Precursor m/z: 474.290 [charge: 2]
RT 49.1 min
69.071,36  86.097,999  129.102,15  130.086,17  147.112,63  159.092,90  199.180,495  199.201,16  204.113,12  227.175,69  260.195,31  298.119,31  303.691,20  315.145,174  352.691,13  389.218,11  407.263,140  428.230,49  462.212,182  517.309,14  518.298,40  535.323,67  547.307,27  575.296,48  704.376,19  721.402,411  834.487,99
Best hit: IIWQFIK 0.99
PTMs: none
Elemental formula: C49H74N10O9
Share of listed intensity explained: 96%
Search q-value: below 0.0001
Source protein: Isocitrate dehydrogenase [NADP] (RAM_04255, A0A9R0U699)
Residues: 21-27
Species: Amycolatopsis mediterranei
Neutral mass: 946.565 Da
Stretches of unproven order: none
Labelled peaks:
86.097: immonium L/I
129.102: y1-18
130.086: y1-17
147.112: y1
159.092: immonium W
199.180: a2
227.175: b2
260.195: y2
315.145: internal WQ
352.691: y5-17^2
389.218: internal QFI
407.263: y3
428.230: internal IWQ
462.212: internal WQF
517.309: y4-18
518.298: y4-17
535.323: y4
575.296: internal IWQF
704.376: y5-17
721.402: y5
834.487: y6

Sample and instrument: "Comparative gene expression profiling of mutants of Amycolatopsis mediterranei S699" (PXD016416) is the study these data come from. Sample origin: Amycolatopsis mediterranei S699. The sample: material: cells. Protease used: trypsin. MS used: Q Exactive.